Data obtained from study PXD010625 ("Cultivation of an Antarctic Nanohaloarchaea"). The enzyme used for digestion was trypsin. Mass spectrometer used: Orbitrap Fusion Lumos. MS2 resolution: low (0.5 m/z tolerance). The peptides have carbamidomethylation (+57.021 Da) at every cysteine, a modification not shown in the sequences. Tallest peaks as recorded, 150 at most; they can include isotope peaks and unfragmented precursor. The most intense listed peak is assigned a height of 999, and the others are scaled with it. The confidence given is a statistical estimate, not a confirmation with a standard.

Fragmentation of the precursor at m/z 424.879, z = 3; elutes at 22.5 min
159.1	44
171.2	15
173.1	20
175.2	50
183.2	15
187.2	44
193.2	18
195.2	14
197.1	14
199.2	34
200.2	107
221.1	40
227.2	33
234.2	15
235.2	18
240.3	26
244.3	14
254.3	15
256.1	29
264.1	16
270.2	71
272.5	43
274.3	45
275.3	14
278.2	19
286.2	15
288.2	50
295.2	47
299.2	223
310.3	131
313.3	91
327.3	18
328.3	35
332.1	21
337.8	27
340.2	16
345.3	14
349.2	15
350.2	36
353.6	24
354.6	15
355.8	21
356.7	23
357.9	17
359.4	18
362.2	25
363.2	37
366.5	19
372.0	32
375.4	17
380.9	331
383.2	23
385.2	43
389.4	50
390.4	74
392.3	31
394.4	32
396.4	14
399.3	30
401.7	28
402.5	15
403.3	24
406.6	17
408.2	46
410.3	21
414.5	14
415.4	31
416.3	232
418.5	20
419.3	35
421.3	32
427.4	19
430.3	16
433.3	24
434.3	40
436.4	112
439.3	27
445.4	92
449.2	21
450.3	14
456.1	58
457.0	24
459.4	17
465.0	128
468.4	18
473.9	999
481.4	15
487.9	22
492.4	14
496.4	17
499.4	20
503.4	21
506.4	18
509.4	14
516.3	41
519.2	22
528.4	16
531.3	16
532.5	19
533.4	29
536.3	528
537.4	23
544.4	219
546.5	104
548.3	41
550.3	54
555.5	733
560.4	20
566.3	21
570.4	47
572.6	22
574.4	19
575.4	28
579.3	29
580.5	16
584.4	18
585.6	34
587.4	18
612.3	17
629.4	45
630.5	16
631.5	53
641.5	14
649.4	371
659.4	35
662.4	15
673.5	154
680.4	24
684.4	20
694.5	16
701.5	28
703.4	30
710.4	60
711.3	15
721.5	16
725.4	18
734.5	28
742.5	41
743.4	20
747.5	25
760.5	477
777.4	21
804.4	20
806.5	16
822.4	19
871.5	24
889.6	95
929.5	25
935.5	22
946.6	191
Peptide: YYGESEKQLR (0.99)
PTMs: none | Chemical formula: C56H85N15O19 | Matched intensity: 48% | Backbone bonds with an ion: 9 of 9 | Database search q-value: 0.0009 | Measured neutral mass: 1271.615 Da | Order not fixed by the main ion series: none
Assigned peaks: 473.9: y(8)^2, 555.5: y(9)^2, 760.5: y(6), 380.9: y(6)^2, 416.3: y(3), 299.2: a(2), 544.4: y(4), 946.6: y(8), 673.5: y(5), 465.0: y(8)-H2O^2, 436.4: y(7)-H2O^2, 546.5: y(9)-H2O^2, 889.6: y(7), 445.4: y(7)^2, 175.2: y(1), 288.2: y(2)